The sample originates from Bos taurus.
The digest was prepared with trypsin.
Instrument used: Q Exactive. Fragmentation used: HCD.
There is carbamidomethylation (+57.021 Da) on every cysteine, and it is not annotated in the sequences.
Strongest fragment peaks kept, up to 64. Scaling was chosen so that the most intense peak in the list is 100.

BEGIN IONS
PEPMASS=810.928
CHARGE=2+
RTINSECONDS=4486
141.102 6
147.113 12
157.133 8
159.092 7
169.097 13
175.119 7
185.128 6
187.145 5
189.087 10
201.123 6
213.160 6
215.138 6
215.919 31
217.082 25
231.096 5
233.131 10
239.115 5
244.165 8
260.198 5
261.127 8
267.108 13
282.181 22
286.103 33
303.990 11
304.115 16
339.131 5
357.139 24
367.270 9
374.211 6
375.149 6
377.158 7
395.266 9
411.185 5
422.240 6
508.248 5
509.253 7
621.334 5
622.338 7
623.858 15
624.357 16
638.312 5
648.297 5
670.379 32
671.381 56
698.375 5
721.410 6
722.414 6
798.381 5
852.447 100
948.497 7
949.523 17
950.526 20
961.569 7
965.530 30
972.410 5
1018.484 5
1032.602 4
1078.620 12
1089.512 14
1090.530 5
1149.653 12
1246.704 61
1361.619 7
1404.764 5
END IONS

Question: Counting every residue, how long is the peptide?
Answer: Length: 16 residues.

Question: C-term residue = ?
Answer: Lysine, symbol K.

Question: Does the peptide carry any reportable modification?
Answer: Nope.

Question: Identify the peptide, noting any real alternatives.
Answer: SESAPALLPYSSLSAK (prob. 99%)

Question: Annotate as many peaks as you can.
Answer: y1 +K = 147.113 | y8 = 852.447 | y9 +L = 965.530 | y10 +L = 1078.620 | y11 +A = 1149.653 | y12 +P = 1246.704 | y12^2 = 623.858 | y14 +SA = 1404.764 | b2 +SE = 217.082 | b3 +S = 304.115 | b4 +A = 375.149 | y2-NH3 = 201.123 | y9-NH3 = 948.497 | b3-H2O = 286.103 | b4-H2O = 357.139 | b7-H2O = 638.312 | a2 = 189.087 | internal AP-CO = 141.102 | internal AL-CO = 157.133 | internal AP = 169.097 | internal AL = 185.128 | internal PAL = 282.181 | internal LPY = 374.211 | internal PALL = 395.266 | y12^2 isotope = 624.357

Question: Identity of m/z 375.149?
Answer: It is b4 at m/z 375.149: the first 4 residues (SESA), charge 1+.

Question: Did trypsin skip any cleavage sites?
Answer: Zero missed sites.

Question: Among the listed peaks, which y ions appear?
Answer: y1, y8, y9, y10, y11, y12 and y14.